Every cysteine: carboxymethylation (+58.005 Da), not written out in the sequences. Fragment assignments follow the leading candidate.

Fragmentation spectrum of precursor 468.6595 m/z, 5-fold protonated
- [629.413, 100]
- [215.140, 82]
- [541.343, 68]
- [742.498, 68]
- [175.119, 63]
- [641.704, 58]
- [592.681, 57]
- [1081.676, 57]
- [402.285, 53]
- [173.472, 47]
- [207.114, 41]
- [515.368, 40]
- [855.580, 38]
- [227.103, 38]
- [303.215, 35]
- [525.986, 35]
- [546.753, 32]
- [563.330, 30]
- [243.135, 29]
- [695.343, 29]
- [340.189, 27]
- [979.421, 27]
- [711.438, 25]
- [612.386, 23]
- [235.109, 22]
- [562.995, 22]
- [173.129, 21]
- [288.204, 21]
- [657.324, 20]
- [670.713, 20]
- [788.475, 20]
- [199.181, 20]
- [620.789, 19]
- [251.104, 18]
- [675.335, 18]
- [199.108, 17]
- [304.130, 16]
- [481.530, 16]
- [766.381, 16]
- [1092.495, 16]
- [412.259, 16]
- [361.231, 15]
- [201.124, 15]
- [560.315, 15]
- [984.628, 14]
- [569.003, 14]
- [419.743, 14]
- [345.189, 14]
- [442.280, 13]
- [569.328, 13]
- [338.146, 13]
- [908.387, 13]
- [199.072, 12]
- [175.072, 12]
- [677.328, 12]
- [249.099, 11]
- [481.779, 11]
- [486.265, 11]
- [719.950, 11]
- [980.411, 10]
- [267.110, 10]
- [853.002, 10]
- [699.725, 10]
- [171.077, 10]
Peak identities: 629.413 is y5 | 215.140 is a2 | 541.343 is y9^2+ | 742.498 is y6 | 175.119 is y1 | 641.704 is y16^3+ | 592.681 is y15^3+ | 1081.676 is y9 | 402.285 is y3 | 207.114 is int(SF-28) | 515.368 is y4 | 855.580 is y7 | 227.103 is int(PE) | 303.215 is y2 | 525.986 is y13^3+ | 243.135 is b2 | 340.189 is int(PEI) | 711.438 is y12-17^2+ | 612.386 is y5-17 | 235.109 is int(SF) | 670.713 is y17^3+ | 788.475 is y13^2+ | 199.108 is int(PE-28) | 361.231 is y9^3+ | 984.628 is y8 | 569.003 is y14^3+ | 338.146 is int(AEH) | 175.072 is int(SS) | 249.099 is int(EH-18) | 719.950 is y12^2+ | 267.110 is int(EH) | 853.002 is y14^2+ | 699.725 is y18^3+
Candidates:
* IESSFAEHQTKPEILNLVKR [99%]
Mods: none | Theoretical neutral mass: 2338.2645 Da | Mass error: -1.4 ppm | Explained intensity: 67% | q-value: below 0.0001 | Precursor neutral mass: 2338.261 Da | Stretches of unproven order: I1-E2, Q9-K11

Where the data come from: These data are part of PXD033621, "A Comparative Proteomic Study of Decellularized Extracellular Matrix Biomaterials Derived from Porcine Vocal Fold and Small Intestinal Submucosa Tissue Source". The sample was obtained from Sus scrofa. Recorded for this sample: material: vocal fold; treatment: decellularized. The digesting enzyme was trypsin. Spectra were acquired on Orbitrap Fusion.